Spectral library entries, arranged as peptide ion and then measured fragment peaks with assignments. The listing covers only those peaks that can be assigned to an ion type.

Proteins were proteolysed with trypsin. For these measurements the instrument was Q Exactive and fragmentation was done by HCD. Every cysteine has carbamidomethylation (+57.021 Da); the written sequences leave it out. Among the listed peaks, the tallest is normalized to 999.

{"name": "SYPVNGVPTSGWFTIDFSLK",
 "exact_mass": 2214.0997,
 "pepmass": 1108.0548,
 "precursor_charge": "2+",
 "x": [169.1334,172.0718,197.1283,223.1074,260.1961,271.1403,311.1703,330.1453,347.2315,348.1539,368.1931,467.2624,494.2978,600.2792,601.2644,609.3260,689.3574,699.3407,717.3453,722.4055,823.4514,970.5172,1213.6238,1300.6681,1480.7341,1498.7559,1654.8406],
 "intensity": [125,34,79,50,45,86,204,31,30,80,262,152,72,105,77,77,48,65,46,38,51,56,54,46,51,999,67],
 "assignment": ["internal-PV-CO","internal-NG","internal-PV","a2","y2","internal-VNG","internal-PVN","b3-H2O","y3","b3","internal-PVNG","internal-PVNGV","y4","b6-H2O","b6-NH3","y5","a7","b7-H2O","b7","y6","y7","y8","y10","y11","y13-H2O","y13","y15"]}
Estimated confidence: 0.99

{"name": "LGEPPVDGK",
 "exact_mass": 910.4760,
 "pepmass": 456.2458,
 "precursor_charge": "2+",
 "x": [70.0651,72.0806,84.0443,84.0806,86.0963,102.0549,129.1022,130.0861,143.1178,147.1126,169.1334,171.1126,187.0713,197.1283,204.1344,209.0916,227.1023,258.1451,272.1609,294.1808,300.1566,306.6711,312.1551,319.1610,409.2073,418.2303,515.2820,594.3207,612.3347,798.3977],
 "intensity": [945,92,86,69,999,362,93,34,90,53,50,371,79,38,110,40,36,35,37,29,78,144,41,91,117,25,210,48,630,71],
 "assignment": ["Imm-P","Imm-V","Imm-E-H2O","Imm-K-NH3","Imm-L/I","Imm-E","y1-H2O","y1-NH3","a2","y1","internal-PV-CO","b2","internal-GE","internal-PV","y2","internal-EP-H2O","internal-EP","y5^2+","a3","internal-PPV","b3","y6^2+","internal-PVD","y3","internal-PPVD","y4","y5","y6-H2O","y6","y8"]}
Estimated confidence: 0.99

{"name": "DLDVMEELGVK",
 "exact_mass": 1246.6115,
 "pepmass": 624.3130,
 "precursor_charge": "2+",
 "x": [88.0392,102.0550,104.0527,129.1021,130.0864,147.1127,157.0971,187.1076,201.1232,215.1023,229.1182,246.1812,259.0923,261.0901,300.1555,303.2026,326.1343,344.1451,390.1327,415.2205,416.2866,443.2139,475.1840,545.3295,656.3604,674.3711,805.4116,904.4796,1001.4987,1019.5068],
 "intensity": [37,19,35,47,38,67,15,95,999,27,335,19,16,27,14,101,28,393,40,24,94,31,21,73,18,129,344,120,15,225],
 "assignment": ["a1","Imm-E","Imm-M","y1-H2O","y1-NH3","y1","internal-GV","internal-DV-CO","a2","internal-DV","b2","y2","internal-EE","internal-ME","internal-ELG","y3","b3-H2O","b3","internal-MEE","a4","y4","b4","internal-DVME","y5","y6-H2O","y6","y7","y8","y9-H2O","y9"]}
Estimated confidence: 0.99

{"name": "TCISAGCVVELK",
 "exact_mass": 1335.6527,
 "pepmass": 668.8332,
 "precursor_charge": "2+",
 "x": [129.1022,130.0855,147.1121,234.0915,260.1956,262.0856,375.1711,488.3085,804.4277,962.4988,1075.5775],
 "intensity": [163,84,108,168,127,999,105,132,209,498,348],
 "assignment": ["y1-H2O","y1-NH3","y1","a2","y2","b2","b3","y4","y7","y9","y10"]}
Estimated confidence: 0.99